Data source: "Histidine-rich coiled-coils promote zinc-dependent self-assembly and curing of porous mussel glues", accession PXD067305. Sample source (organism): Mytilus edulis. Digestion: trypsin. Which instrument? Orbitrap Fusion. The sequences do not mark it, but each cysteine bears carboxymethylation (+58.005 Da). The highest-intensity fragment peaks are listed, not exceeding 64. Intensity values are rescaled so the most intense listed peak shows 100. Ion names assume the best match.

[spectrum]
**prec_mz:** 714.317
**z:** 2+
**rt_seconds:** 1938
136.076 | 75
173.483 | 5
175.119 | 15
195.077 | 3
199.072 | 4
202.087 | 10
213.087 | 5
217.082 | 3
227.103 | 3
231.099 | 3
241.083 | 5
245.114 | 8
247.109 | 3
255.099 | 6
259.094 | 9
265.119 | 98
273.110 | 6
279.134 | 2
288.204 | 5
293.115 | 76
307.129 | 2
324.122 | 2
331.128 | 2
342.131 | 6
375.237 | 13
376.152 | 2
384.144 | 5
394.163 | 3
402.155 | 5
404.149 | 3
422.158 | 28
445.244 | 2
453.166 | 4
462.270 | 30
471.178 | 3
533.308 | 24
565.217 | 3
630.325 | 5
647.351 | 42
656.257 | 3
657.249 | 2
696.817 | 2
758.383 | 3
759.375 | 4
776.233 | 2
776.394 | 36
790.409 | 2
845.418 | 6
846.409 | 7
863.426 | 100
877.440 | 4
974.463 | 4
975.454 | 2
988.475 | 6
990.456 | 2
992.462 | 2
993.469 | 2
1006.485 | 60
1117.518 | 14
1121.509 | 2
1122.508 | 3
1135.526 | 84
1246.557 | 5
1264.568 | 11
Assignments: 136.076 imm. Y | 175.119 y1 | 199.072 SE-H2O internal | 213.087 E[Methyl]S-H2O internal | 217.082 SE internal | 231.099 E[Methyl]S internal | 241.083 EE-H2O internal | 245.114 EE[Methyl]-CO internal | 255.099 EE[Methyl]-H2O internal | 259.094 EE internal | 265.119 a2 | 273.110 EE[Methyl] internal | 288.204 y2 | 293.115 b2 | 331.128 SEN internal | 375.237 y3 | 384.144 EEE[Methyl]-H2O internal | 394.163 a3 | 402.155 EEE[Methyl] internal | 404.149 b3-H2O | 422.158 b3 | 445.244 y4-NH3 | 462.270 y4 | 533.308 y5 | 565.217 b4 | 630.325 y6-NH3 | 647.351 y6 | 758.383 y7-H2O | 759.375 y7-NH3 | 776.394 y7 | 845.418 y8-H2O | 863.426 y8 | 988.475 y9-H2O | 1006.485 y9 | 1117.518 y10-H2O | 1135.526 y10 | 1246.557 y11-H2O | 1264.568 y11
Peptide call: YEEE[Methyl]SENASSLR (0.90)
Mods: methylation on E4; Molecular formula: C58H90N16O26; Bonds covered: 11 of 11; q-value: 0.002; Protein match: Paramyosin (MEDL_24660, A0A8S3RM96); Organism: Mytilus edulis; Stretches of unproven order: none